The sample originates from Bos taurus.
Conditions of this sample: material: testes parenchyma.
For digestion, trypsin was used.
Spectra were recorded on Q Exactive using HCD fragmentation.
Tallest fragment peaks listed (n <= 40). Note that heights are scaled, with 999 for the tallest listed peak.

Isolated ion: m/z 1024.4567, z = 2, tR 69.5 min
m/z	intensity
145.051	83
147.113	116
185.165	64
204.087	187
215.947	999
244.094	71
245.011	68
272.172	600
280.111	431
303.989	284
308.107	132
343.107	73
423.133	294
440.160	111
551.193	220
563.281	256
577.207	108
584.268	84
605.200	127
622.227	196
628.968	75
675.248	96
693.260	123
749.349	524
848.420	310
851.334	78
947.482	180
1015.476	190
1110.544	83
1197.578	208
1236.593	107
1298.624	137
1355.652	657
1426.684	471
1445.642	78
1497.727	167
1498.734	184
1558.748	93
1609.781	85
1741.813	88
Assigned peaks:
mz,ion
1355.652,y(12)
749.349,y(6)
1426.684,y(13)
280.111,a(2)
848.420,y(7)
423.133,b(3)
563.281,y(4)
551.193,b(4)
1197.578,y(10)
622.227,b(5)
1498.734,y(14) M+1
947.482,y(8)
1497.727,y(14)
1298.624,y(11)
308.107,b(2)
605.200,b(5)-17
693.260,b(6)
147.113,y(1)
675.248,b(6)-18
1110.544,y(9)
851.334,b(8)
244.094,internal DQ
Proposed peptide: C[Carbamidomethyl]FDQAAGTSYVVGETWEK (0.99)
Monoisotopic mass: 2046.8993 Da; Intensity explained: 60%; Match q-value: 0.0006